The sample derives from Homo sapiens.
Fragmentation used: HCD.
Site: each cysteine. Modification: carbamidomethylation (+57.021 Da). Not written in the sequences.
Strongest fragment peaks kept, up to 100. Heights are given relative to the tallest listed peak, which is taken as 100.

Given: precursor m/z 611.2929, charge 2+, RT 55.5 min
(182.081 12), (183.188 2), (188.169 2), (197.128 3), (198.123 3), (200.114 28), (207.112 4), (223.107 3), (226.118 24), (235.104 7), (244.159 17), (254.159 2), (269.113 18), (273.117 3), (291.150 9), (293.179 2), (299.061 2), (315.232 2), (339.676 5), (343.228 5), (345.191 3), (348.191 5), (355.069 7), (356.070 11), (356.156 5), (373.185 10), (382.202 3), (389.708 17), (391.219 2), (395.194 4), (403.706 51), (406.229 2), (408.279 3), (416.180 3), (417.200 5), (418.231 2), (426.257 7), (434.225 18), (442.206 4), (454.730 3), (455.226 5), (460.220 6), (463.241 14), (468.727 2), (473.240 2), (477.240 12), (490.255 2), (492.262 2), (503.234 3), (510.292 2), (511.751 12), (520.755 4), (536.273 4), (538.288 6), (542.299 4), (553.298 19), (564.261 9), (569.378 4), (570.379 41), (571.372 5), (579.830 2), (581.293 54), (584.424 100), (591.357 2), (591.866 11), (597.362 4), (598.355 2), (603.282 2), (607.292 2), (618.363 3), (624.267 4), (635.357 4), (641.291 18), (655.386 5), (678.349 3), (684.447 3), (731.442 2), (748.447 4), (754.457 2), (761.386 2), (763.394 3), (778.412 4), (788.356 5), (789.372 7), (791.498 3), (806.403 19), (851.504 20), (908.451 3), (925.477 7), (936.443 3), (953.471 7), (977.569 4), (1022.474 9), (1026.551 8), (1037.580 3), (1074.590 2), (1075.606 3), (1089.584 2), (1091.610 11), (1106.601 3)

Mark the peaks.
182.08 y1, 200.11 b1, 269.11 y2, 291.15 b4^2, 339.68 b5^2, 373.19 internal FPQ, 395.19 b6-NH3^2, 403.71 b6^2, 406.23 a3, 416.18 y3, 417.20 b3-NH3, 434.23 b3, 460.22 internal PQFS, 468.73 b7-NH3^2, 477.24 b7^2, 511.75 b8-H2O^2, 520.76 b8^2, 553.30 a4, 564.26 b4-NH3, 581.29 b4, 624.27 y5-NH3, 641.29 y5, 678.35 b5, 778.41 a6, 788.36 y6, 789.37 b6-NH3, 806.40 b6, 925.48 a7, 936.44 b7-NH3, 953.47 b7, 1022.47 y8

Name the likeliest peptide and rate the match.
(carb)-RPHFPQFSY 99%

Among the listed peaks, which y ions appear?
y1, y2, y3, y5, y6 and y8.